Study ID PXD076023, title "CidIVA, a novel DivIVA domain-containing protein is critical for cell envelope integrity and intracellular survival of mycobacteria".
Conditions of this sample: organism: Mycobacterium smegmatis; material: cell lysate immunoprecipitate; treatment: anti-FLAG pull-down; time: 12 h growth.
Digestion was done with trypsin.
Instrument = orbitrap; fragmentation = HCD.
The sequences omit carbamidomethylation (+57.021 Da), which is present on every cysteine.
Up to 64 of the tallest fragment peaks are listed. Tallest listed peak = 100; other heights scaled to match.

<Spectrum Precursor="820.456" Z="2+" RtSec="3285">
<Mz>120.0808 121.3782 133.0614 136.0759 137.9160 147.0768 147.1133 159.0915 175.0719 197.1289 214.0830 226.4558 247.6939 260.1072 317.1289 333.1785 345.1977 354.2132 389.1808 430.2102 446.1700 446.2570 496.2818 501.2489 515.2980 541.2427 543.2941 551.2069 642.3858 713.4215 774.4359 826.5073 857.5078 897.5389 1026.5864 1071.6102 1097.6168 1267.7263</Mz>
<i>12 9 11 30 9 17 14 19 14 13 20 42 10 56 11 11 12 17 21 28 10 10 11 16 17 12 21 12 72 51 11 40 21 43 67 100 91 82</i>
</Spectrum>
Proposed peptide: AGMIGLAEALAPVLADK
Conf.: very strong, 99%
Not ruled out: none found
Modifications: none
Explained intensity: 57%
Bond coverage: 12 of 16
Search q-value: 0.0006
Order not shown by the fragments: A1-M3, P12-V13, A15-D16
Fragment annotation:
y11: 1097.6168
y13: 1267.7263
y6: 642.3858
y10: 1026.5864
b3: 260.1072
y7: 713.4215
y9: 897.5389
y8: 826.5073
b5: 430.2102
b6: 543.2941
y1: 147.1133
PV internal: 197.1289
y3: 333.1785
PVLAD internal: 496.2818
y4: 446.2570